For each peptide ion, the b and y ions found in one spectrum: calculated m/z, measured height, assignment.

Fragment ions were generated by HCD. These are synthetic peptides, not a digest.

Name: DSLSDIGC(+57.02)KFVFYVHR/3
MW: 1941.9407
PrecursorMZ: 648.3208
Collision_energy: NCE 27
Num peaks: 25
175.1190 20 y1
203.0663 16 b2
287.6584 4 y4^2
312.1779 6 y2
316.1503 9 b3
361.1927 8 y5^2
403.1823 6 b4
411.2463 12 y3
518.2093 4 b5
548.3085 3 y8^2
574.3096 20 y4
611.7922 3 b11^2
628.3239 4 y9^2
631.2933 7 b6
656.8346 30 y10^2
713.3766 22 y11^2
721.3780 41 y5
770.8901 27 y12^2
814.4061 100 y13^2
820.4464 10 y6
870.9481 74 y14^2
967.5148 11 y7
976.4404 3 b9
1123.5088 9 b10
1222.5773 3 b11

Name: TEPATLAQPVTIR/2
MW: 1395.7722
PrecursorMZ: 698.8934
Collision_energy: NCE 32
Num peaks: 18
175.1190 10 y1
231.0975 19 b2
288.2030 3 y2
328.1503 3 b3
389.2507 6 y3
399.1874 2 b4
488.3191 3 y4
499.8033 1 y9^2
500.2351 3 b5
583.8482 39 y11^2
585.3719 80 y5
684.3563 1 b7
713.4304 50 y6
784.4676 100 y7
897.5516 41 y8
998.5993 61 y9
1069.6365 24 y10
1166.6892 46 y11

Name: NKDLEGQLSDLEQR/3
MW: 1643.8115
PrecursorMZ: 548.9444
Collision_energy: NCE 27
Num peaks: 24
175.1190 4 y1
243.1452 4 b2
273.1557 2 y4^2
300.6530 1 b5^2
303.1775 13 y2
329.1638 4 b6^2
358.1721 4 b3
374.1852 7 y6^2
393.1931 17 b7^2
430.7273 8 y7^2
432.2201 23 y3
449.7351 7 b8^2
471.2562 7 b4
493.2511 5 b9^2
545.3042 28 y4
550.7646 2 b10^2
600.2988 16 b5
657.3203 7 b6
660.3311 45 y5
747.3632 100 y6
785.3788 55 b7
860.4472 31 y7
898.4629 9 b8
1100.5219 4 b10

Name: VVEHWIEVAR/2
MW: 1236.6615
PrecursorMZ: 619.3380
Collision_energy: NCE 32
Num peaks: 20
175.1190 16 y1
199.1441 27 b2
246.1561 6 y2
328.1867 4 b3
345.2245 13 y3
447.2294 1 b7^2
455.7483 82 y7^2
465.2456 23 b4
474.2671 25 y4
520.2696 32 y8^2
569.8038 26 y9^2
587.3511 62 y5
651.3250 11 b5
764.4090 4 b6
773.4304 100 y6
893.4516 5 b7
910.4894 30 y7
992.5200 2 b8
1039.5320 34 y8
1138.6003 2 y9

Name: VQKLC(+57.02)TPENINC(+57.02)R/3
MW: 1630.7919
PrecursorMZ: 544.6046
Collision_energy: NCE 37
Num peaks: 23
175.1190 23 y1
228.1343 30 b2
281.6419 1 y4^2
335.1496 15 y2
356.2292 4 b3
365.6995 2 b6^2
414.2258 1 b7^2
449.1925 77 y3
451.7111 20 y7^2
469.3133 14 b4
562.2766 40 y4
629.3439 6 b5
676.3195 100 y5
702.8398 8 y11^2
729.3474 4 b12^2
730.3916 12 b6
805.3621 44 y6
902.4149 88 y7
956.4870 3 b8
1003.4626 11 y8
1070.5299 3 b9
1163.4932 14 y9
1276.5773 11 y10

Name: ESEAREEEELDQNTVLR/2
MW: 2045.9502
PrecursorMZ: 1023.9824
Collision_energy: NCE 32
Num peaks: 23
175.1190 28 y1
288.2030 6 y2
346.1245 2 b3
387.2714 3 y3
488.3191 3 y4
573.2627 9 b5
602.3621 6 y5
702.3053 6 b6
730.4206 100 y6
830.8503 2 b14^2
831.3479 17 b7
845.4476 14 y7
851.4238 61 y14^2
915.9451 2 y15^2
958.5316 16 y8
959.4611 32 y16^2
1087.5742 15 y9
1089.4331 9 b9
1202.5172 4 b10
1216.6168 10 y10
1317.5441 50 b11
1345.6594 3 y11
1474.7020 6 y12

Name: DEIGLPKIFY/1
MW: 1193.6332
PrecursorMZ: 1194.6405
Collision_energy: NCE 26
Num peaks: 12
358.1609 1 b3
415.1823 12 b4
528.2664 9 b5
625.3192 2 b6
667.3813 100 y5
753.4141 5 b7
780.4655 4 y6
837.4869 9 y7
866.4982 71 b8
950.5710 8 y8
1013.5666 28 b9
1079.6135 7 y9

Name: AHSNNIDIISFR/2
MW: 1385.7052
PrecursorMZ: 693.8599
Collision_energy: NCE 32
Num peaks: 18
175.1190 9 y1
209.1033 100 b2
296.1353 15 b3
322.1874 2 y2
409.2194 12 y3
410.1783 2 b4
522.3035 9 y4
524.2212 5 b5
635.3875 29 y5
637.3052 4 b6
658.3413 22 y11^2
750.4145 24 y6
752.3322 4 b7
863.4985 11 y7
865.4163 2 b8
977.5414 11 y8
1091.5844 25 y9
1178.6165 87 y10